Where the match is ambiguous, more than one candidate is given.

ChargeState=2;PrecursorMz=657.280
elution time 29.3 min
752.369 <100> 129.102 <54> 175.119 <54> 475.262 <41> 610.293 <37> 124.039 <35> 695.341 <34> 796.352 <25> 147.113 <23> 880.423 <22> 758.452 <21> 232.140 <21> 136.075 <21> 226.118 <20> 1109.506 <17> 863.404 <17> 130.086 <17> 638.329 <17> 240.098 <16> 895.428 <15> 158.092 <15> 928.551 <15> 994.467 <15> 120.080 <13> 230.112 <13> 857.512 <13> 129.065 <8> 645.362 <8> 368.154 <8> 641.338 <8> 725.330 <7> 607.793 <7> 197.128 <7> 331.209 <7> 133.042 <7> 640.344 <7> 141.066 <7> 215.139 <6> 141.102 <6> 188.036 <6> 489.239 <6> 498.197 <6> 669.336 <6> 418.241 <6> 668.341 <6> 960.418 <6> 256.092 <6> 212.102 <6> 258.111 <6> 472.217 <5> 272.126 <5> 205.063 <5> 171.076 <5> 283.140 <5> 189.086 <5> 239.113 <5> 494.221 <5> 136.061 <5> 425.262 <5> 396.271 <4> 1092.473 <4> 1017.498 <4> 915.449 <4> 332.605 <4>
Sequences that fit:
* GM[Oxidation]DNQGGYGSVGR (prob. 99%)
Molecular formula: C51H80N18O21S
Calculated mass: 1312.5466 Da
Source protein: Heterogeneous nuclear ribonucleoprotein H3 (HNRNPH3, P31942)
Residues: 289-301
Protein's organism: Homo sapiens
Neutral mass: 1312.545 Da
Peak labels: 136.08 is immonium Y, 141.07 is b2-CH4SO, 158.09 is y1-NH3, 175.12 is y1, 205.06 is b2, 232.14 is y2, 256.09 is b3-CH4SO, 331.21 is y3, 418.24 is y4, 475.26 is y5, 498.20 is b5-CH4SO, 638.33 is y6, 695.34 is y7, 752.37 is y8, 863.40 is y9-NH3, 880.42 is y9, 994.47 is y10, 1092.47 is y11-NH3, 1109.51 is y11
Likely also present: EDARPVPQGSC[Carbamidomethyl]QSELHR/3 at m/z 655.98, with 425.26 is y3, 472.22 is b4, 641.34 is y5, 668.34 is b6

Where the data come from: Sampled organism(s): Homo sapiens. Quiescent primary human fibroblasts were switched to isotopically labeled amino acid medium to check that the precursor amino acid pool is fully labeled before the first time point of a protein turnover study. Wild-type cells were collected at several times after the switch to follow the isotopic labeling of peptides. Sample conditions: strain: primary fibroblasts; material: cell pellet; genotype: wild type; time: 0 days of labeling; growth state: confluent quiescent. Acquired with HCD fragmentation.